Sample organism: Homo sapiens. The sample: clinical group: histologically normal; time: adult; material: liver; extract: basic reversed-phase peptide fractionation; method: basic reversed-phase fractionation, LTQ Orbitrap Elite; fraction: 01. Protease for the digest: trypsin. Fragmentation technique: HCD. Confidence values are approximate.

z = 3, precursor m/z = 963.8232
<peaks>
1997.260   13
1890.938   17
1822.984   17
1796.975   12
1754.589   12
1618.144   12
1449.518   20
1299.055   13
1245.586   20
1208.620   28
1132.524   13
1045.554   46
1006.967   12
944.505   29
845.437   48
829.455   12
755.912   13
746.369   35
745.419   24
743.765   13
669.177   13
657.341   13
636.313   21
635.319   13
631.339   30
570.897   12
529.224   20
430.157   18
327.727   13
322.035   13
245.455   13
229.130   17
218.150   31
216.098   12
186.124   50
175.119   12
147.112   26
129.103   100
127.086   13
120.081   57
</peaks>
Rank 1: (+43.01)-GKPIHHFLGTSTFSQYTVVDENAVAK (prob. 90%)
Molecular formula: C130H197N35O40
From protein: All-trans-retinol dehydrogenase [NAD(+)] ADH1B (ADH1B, P00325)
Taxon: Homo sapiens
Residues the ladder does not order: G1-K2, P3-Q15, E21-V24
Peak annotations:
mz,ion
147.11,y1
218.15,y2
631.34,y6
746.37,y7
845.44,y8
944.51,y9
1045.55,y10
1208.62,y11
229.13,b2
129.10,y1-H2O
430.16,internal DENA
745.42,internal PIHHFL
120.08,immonium F